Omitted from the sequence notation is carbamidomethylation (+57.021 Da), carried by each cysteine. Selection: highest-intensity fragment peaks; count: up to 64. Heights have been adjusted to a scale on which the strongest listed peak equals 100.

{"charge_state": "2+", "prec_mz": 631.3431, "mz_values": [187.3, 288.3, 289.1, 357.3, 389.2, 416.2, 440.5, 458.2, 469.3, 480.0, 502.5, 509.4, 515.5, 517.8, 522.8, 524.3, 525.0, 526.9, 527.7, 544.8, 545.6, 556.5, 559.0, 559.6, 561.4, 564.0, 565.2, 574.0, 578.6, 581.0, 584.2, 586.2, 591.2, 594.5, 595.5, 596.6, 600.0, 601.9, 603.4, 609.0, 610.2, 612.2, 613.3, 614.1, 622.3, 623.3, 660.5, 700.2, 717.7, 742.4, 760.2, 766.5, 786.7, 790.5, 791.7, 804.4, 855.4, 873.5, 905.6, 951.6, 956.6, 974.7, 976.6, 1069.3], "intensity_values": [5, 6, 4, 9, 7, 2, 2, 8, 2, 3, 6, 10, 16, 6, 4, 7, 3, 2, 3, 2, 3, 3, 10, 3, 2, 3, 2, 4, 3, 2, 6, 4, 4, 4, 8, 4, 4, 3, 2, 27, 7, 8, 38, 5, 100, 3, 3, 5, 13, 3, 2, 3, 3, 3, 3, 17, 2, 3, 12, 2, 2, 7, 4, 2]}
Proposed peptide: DVAATSGTGLTIR
Certainty: confident, 99%
PTMs: none; Theoretical neutral mass: 1260.6674 Da; Mass error: +3.4 ppm; Intensity explained: 48%; Cleavages seen: 8 of 12; Organism: Serendipita vermifera; Observed mass: 1260.672 Da; Order taken from the database: D1-A3, T8-G9, I12-R13
Marked peaks:
a2: 187.3
y2: 288.3
b4: 357.3
y3: 389.2
b5: 458.2
y4: 502.5
y11-H2O 2+: 515.5
p-H2O 2+: 622.3
y6: 660.5
y7: 717.7
b9-H2O: 742.4
y8: 804.4
b10-H2O: 855.4
b10: 873.5
y9: 905.6
b11-H2O: 956.6
b11: 974.7
y10: 976.6

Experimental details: Sample: Serendipita vermifera MAFF 305830. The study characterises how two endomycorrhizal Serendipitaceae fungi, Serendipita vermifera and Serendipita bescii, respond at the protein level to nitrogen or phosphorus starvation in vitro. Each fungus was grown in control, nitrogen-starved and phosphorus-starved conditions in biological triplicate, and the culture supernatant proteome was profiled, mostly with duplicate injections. Experimental condition: method: 2D LC-MS/MS, LTQ Orbitrap. Protease used: trypsin. Fragments were measured at unit resolution, so match them within 0.5 m/z.